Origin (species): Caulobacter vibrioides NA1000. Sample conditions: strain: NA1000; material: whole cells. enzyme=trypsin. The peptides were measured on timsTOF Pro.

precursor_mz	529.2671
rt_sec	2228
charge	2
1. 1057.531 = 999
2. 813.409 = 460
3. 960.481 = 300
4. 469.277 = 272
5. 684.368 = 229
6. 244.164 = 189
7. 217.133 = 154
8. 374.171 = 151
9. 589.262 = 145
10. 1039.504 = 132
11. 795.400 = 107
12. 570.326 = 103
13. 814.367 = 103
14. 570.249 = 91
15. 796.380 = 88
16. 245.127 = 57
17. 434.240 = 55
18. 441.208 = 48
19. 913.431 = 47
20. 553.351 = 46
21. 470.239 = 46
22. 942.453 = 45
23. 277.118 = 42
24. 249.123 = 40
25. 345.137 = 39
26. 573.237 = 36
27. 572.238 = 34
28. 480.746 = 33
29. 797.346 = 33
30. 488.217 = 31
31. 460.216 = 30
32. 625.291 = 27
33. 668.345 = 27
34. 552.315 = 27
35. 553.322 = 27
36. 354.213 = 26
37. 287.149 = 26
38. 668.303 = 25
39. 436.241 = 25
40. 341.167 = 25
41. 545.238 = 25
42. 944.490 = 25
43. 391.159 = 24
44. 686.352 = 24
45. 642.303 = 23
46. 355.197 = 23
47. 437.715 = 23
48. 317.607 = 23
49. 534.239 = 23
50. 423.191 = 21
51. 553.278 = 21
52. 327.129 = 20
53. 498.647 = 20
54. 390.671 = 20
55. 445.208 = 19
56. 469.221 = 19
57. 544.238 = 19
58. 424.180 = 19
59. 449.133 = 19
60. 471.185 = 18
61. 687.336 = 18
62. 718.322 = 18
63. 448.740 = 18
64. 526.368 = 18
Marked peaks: [(244.164, "y2"), (469.277, "y4"), (570.326, "y5"), (684.368, "y6"), (813.409, "y7"), (960.481, "y8"), (480.746, "y8^2+"), (245.127, "b2"), (374.171, "b3"), (488.217, "b4"), (589.262, "b5"), (814.367, "b7"), (354.213, "y3-H2O"), (355.197, "y3-NH3"), (552.315, "y5-H2O"), (795.400, "y7-H2O"), (796.380, "y7-NH3"), (942.453, "y8-H2O"), (471.185, "b4-NH3"), (572.238, "b5-NH3"), (668.303, "b6-H2O"), (797.346, "b7-NH3"), (217.133, "a2"), (460.216, "a4"), (1057.531, "parent"), (249.123, "FE-CO internal"), (277.118, "FE internal"), (391.159, "FEN internal"), (441.208, "NTPQ internal")]
Proposed peptide: PFENTPQPK [99%]
Modified residues: none | Calculated monoisotopic mass: 1056.5240 Da | Precursor error: -4.1 ppm | Share of listed intensity explained: 78% | Cleavages seen: 6 of 8 | From protein: Aminopeptidase N (CCNA_03680, A0A0H3CCT8) | Species: Caulobacter vibrioides | Order taken from the database: P6-Q7, P8-K9